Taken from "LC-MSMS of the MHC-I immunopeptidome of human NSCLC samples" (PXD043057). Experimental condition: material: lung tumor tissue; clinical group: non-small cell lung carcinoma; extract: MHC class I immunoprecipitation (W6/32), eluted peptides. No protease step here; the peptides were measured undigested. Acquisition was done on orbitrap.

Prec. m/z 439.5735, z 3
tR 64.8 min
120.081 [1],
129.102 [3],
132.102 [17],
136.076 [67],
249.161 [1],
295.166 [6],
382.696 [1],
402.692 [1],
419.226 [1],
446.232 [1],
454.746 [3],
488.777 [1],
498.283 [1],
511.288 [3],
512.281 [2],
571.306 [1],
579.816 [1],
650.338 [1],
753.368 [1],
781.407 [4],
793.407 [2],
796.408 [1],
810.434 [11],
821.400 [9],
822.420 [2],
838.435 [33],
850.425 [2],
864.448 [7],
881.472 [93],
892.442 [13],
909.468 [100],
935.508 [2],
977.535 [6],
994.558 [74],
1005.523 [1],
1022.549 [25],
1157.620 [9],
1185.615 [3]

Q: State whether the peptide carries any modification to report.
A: No reportable modification.

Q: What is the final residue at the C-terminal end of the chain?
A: L/I = leucine or isoleucine.

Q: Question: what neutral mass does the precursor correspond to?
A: 1315.699 Da, the result of (m/z minus 1.00728) times 3.

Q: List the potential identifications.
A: RPREQNGAIYL
Confidence in the match: near certain

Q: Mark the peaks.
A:
y1: 132.102
Imm-Y: 136.076
y2: 295.166
b6-NH3^2+: 382.696
b8-H2O^2+: 446.232
b6: 781.407
a7: 810.434
b7-NH3: 821.400
b7: 838.435
a8: 881.472
b8-NH3: 892.442
b8: 909.468
a9: 994.558
b9-NH3: 1005.523
b9: 1022.549
a10: 1157.620
b10: 1185.615